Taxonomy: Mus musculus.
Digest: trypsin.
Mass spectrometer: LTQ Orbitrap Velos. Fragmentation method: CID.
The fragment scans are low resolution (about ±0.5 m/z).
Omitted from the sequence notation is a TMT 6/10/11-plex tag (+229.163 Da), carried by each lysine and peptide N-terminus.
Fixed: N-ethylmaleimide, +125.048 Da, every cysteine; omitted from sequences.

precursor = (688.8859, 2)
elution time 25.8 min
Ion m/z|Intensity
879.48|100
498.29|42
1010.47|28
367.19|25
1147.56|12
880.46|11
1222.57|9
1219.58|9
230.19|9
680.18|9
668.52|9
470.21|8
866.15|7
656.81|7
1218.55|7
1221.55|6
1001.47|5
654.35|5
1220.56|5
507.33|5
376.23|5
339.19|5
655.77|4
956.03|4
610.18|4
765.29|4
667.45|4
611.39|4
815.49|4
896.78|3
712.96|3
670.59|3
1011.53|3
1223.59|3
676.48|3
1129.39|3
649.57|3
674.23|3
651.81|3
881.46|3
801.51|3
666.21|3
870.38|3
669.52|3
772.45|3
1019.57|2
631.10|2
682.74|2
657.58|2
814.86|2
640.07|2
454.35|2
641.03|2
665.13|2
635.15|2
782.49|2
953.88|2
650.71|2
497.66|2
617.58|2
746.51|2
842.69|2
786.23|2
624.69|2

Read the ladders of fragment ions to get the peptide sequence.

The precursor's neutral mass is 1375.757 Da, given m/z 688.8859 and charge 2+.

The y series goes from the C-terminus, and its starting value is water plus a proton (19.018):
y1 376.23: +357.21 = K(+229.16)
y2 507.33: +131.10 = M
y3 654.35: +147.02 = F
y4 782.49: +128.14 = Q
y5 879.48: +96.99 = P
y6 1010.47: +130.99 = M
From the last y ion to the whole peptide (MH+): 366.29 = H with the terminal +229.16

b-ion series, N-terminus onward, starting at 1.007 (a proton):
b1 367.19: +366.18 = H with the terminal +229.16
b2 498.29: +131.10 = M
b? 870.38: +372.09 = maybe W + W
b? 1001.47: +131.09 = M
Remainder from the last b ion to MH+ minus water: 357.28 = K(+229.16)

Result: HMPQFMK, 1375.751 Da (calculated).

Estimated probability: 99%
Matched peaks: {"a1": 339.19, "b1": 367.19, "y1": 376.23, "a2": 470.21, "b2": 498.29, "y2": 507.33, "y3": 654.35, "parent-H2O++": 680.18, "y4": 782.49, "b5": 870.38, "y5": 879.48, "y5 13C": 880.46, "b6": 1001.47, "y6": 1010.47, "y6 13C": 1011.53}